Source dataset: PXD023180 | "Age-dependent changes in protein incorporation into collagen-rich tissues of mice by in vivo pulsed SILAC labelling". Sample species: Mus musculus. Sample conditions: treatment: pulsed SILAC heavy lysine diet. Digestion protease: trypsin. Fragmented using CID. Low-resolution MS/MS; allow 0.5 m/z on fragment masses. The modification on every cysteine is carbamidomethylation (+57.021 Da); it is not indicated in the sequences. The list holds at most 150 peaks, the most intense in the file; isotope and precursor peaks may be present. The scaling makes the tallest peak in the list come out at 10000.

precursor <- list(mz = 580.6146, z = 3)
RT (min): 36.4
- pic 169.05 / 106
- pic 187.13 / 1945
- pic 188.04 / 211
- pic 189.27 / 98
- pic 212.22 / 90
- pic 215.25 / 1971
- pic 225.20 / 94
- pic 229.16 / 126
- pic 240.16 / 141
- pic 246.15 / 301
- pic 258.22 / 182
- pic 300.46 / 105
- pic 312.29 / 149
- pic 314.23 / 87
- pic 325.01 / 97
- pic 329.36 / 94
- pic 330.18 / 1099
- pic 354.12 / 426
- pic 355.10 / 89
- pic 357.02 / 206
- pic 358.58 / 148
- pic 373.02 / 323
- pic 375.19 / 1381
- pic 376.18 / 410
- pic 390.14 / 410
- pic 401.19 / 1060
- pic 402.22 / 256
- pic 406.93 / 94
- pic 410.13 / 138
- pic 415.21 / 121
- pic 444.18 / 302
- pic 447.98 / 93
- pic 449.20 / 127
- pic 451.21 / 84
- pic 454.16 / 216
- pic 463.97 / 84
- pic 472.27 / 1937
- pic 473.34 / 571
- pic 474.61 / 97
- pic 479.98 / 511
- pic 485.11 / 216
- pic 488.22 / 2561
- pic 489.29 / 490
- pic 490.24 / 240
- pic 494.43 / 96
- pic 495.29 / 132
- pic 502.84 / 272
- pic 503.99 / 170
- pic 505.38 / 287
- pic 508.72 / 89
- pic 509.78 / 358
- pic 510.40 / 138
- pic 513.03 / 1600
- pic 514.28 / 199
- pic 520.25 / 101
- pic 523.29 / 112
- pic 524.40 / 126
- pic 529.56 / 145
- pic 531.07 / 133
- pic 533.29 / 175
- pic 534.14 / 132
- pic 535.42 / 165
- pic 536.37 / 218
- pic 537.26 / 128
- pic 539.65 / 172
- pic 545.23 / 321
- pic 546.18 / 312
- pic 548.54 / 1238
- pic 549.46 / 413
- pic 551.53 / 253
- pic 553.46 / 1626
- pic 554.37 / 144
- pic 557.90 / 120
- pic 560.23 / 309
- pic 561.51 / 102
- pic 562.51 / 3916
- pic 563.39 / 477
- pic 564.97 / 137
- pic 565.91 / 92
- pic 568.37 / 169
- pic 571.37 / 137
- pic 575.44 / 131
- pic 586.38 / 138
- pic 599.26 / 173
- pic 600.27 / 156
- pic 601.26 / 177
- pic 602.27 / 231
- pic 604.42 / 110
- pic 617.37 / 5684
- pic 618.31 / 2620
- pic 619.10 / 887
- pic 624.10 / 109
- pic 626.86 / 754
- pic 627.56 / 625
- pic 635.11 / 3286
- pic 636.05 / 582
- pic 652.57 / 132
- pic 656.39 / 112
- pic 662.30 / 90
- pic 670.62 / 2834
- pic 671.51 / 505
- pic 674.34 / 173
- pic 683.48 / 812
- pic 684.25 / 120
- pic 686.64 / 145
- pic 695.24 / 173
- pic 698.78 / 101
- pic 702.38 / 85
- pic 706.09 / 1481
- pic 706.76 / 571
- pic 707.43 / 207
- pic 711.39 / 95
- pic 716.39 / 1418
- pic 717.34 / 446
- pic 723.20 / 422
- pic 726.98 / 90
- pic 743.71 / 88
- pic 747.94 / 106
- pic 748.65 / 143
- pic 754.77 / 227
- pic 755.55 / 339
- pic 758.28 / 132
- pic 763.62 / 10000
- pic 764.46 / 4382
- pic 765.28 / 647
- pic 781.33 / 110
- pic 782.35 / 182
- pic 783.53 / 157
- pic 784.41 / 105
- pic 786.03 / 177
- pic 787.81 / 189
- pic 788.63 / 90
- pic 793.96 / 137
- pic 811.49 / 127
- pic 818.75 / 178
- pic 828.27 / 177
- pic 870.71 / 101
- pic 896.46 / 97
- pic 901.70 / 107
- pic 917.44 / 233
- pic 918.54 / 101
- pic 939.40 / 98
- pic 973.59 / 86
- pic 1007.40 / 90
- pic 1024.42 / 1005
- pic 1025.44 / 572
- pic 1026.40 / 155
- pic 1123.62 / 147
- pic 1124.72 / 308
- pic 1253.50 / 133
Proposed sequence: DVDAAYM(+15.99)NKVELEAR
Probability correct: 0.99
Formula: C73H118N20O27S | Calculated mass: 1738.8196 Da | Precursor error: +1.4 ppm | Bond coverage: 10 of 14 | Protein: Keratin, type II cytoskeletal 5 (Krt5, Q922U2) | Protein's organism: Mus musculus | Neutral mass: 1738.822 Da | Residues whose order the peaks leave open: D1-V2, Y6-M7, N8-K9, A14-R15
Labelled peaks: 246.15 -> y(2); 375.19 -> y(3); 488.22 -> y(4); 617.37 -> y(5); 716.39 -> y(6); 479.98 -> y(8)++; 635.11 -> y(10)++; 670.62 -> y(11)++; 706.09 -> y(12)++; 763.62 -> y(13)++; 215.25 -> b(2); 330.18 -> b(3); 401.19 -> b(4); 472.27 -> b(5); 1024.42 -> b(9); 513.03 -> b(9)++; 562.51 -> b(10)++; 626.86 -> b(11)++; 683.48 -> b(12)++; 454.16 -> b(5)-H2O; 187.13 -> a(2); 444.18 -> a(5); 553.46 -> y(9)++ or b(10)-H2O++; 376.18 -> y(3) iso1; 402.22 -> b(4) iso1; 473.34 -> b(5) iso1; 489.29 -> y(4) iso1; 618.31 -> y(5) iso1; 717.34 -> y(6) iso1; 1025.44 -> b(9) iso1